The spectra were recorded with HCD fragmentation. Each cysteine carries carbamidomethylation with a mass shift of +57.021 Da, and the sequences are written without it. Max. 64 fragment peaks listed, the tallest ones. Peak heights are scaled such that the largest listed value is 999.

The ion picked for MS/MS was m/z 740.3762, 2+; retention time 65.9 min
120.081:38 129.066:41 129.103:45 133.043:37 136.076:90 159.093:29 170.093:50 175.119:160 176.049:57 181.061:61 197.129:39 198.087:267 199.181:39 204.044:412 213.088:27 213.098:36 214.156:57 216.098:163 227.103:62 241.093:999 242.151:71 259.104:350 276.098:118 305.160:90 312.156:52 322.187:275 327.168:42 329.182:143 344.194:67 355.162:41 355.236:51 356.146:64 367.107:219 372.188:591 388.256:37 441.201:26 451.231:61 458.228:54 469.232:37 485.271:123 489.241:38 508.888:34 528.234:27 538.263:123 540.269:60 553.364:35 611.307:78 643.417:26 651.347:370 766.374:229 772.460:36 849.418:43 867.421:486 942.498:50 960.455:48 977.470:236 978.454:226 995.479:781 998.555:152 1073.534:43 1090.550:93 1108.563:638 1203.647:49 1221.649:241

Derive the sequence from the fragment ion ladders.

Precursor m/z = 740.3762, charge = 2+, neutral mass = 1478.738 Da.

The y series is read from the C-terminus and starts from water plus a proton (19.018):
y1 175.119: +156.101 = R
y2 322.187: +147.068 = F
y3 451.231: +129.044 = E
y4 538.263: +87.032 = S
y5 651.347: +113.084 = L/I
y6 766.374: +115.027 = D
y7 867.421: +101.047 = T
y8 995.479: +128.058 = Q
y9 1108.563: +113.084 = L/I
y10 1221.649: +113.086 = L/I
Step from the last y ion to MH+: 258.10 = maybe E + E

From the N-terminus, the b series, with one proton (1.007) as its origin:
b2 259.104: +258.097 = maybe E + E
b3 372.188: +113.084 = L/I
b4 485.271: +113.083 = L/I
b? 942.498: +457.227 = a gap, left open

Putting the steps together: [gap 258.097]LLQTDLSEFR. This is not a full sequence. Leu and Ile weigh the same, so both are written L.

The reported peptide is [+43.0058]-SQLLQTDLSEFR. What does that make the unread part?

258.097 Da is [+43.0058]-SQ, whose residues add up to 258.096.
The peptide's calculated mass is 1478.737 Da.

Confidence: 99%
Marked peaks: y1 175.119, y2 322.187, y3 451.231, y4 538.263, y5 651.347, y6 766.374, y7 867.421, y8 995.479, y9 1108.563, y10 1221.649, b2 259.104, b3 372.188, b4 485.271, b8 942.498, y2-NH3 305.160, y7-H2O 849.418, y8-H2O 977.470, y8-NH3 978.454, y8-H2O++ 489.241, y9-H2O 1090.550, y10-H2O 1203.647, b2-H2O 241.093, b3-NH3 355.162, a3 344.194, internal-QL-CO 214.156, internal-QL 242.151, internal-QLL 355.236, internal-LQTD 458.228, F immonium 120.081